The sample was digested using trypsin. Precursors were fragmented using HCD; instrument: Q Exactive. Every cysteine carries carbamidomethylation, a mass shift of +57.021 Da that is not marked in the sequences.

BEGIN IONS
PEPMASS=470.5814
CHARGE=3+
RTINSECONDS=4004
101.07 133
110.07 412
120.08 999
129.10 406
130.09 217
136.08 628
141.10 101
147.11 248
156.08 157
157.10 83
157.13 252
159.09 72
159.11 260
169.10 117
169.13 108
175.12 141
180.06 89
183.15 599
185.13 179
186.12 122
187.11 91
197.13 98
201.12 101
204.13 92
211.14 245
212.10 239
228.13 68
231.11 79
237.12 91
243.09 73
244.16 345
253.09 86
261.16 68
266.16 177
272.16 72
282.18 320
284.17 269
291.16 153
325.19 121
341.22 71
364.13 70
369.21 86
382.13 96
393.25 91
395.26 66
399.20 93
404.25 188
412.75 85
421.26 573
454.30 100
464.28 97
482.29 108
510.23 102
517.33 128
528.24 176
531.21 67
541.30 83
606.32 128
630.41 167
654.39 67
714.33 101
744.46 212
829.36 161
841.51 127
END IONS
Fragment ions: 183.15 (a2), 110.07 (immonium H), 129.10 (y1-H2O), 282.18 (b3), 284.17 (y2), 147.11 (y1), 211.14 (b2), 130.09 (y1-NH3), 266.16 (y2-H2O), 528.24 (y4), 829.36 (y7), 482.29 (b5), 510.23 (y4-H2O), 714.33 (y6), 454.30 (a5), 464.28 (b5-H2O), 382.13 (internal EDH), 399.20 (y3), 272.16 (internal ALS), 364.13 (internal EDH-H2O), 395.26 (b4)
Ranking:
#1 PIALSVDSVEDHK	very strong
Monoisotopic mass: 1408.7198 Da | Observed mass: 1408.722 Da